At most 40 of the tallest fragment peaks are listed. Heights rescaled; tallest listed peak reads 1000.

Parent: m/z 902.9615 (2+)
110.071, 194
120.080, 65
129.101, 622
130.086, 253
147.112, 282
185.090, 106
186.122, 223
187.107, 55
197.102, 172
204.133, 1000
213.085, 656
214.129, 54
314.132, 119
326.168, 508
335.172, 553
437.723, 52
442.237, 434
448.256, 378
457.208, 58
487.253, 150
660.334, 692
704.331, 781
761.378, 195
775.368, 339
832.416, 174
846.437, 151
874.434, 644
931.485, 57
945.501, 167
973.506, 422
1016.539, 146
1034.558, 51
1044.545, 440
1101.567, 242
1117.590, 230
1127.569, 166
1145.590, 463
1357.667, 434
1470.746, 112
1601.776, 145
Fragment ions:
  147.11 y1
  204.13 y2
  335.17 y3
  448.26 y4
  660.33 y6
  761.38 y7
  832.42 y8
  931.49 y9
  214.13 b2
  442.24 b4
  704.33 b6
  775.37 b7
  874.43 b8
  437.72 b8^2
  973.51 b9
  487.25 b9^2
  1044.55 b10
  1145.59 b11
  1357.67 b13
  1470.75 b14
  1601.78 b15
  129.10 y1-H2O
  130.09 y1-NH3
  186.12 y2-H2O
  187.11 y2-NH3
  197.10 b2-NH3
  1127.57 b11-H2O
  846.44 a8
  1016.54 a10
  1117.59 a11
  185.09 int. PD-CO
  213.09 int. PD
  314.13 int. TPD
  326.17 int. PDL
  457.21 int. PDLM
  120.08 imm F
Matches:
* GRLDFDAVVATPDLMGK (firm, 99%)
Monoisotopic mass: 1803.9189 Da | Matched intensity: 95% | Bond coverage: 12 of 16 | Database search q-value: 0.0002 | Organism: Streptomyces coelicolor

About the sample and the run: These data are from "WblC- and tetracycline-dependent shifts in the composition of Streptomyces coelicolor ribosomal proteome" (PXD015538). Origin (species): Streptomyces coelicolor A3(2). Conditions of this sample: strain: A3(2); material: 70S ribosome fraction; genotype: wild type; treatment: untreated. Enzyme used for proteolysis: trypsin. Instrument: Q Exactive (fragmentation by HCD).